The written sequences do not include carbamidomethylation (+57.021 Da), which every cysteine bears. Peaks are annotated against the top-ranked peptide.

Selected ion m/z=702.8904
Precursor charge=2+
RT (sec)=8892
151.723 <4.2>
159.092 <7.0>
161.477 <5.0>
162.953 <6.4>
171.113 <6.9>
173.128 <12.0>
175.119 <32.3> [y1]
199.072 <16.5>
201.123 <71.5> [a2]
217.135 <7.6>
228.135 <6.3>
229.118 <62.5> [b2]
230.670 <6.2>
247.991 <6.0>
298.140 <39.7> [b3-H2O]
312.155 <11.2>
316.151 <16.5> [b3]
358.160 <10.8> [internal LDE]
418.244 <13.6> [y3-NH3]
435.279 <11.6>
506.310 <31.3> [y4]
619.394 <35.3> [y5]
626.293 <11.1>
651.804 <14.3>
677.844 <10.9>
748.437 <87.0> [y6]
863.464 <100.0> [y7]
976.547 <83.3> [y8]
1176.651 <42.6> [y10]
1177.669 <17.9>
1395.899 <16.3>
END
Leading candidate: VESLLDEIAFLR
Estimated probability: 99%
Elemental formula: C64H105N15O20
Calculated monoisotopic mass: 1403.7660 Da
Mass error: +0.2 ppm
Intensity explained: 78%
Order taken from the database: V1-E2, A9-L11

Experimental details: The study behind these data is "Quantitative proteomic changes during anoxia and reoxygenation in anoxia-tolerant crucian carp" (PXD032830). The sample: organism: Carassius carassius. Protease for the digest: trypsin. Measured on Q Exactive.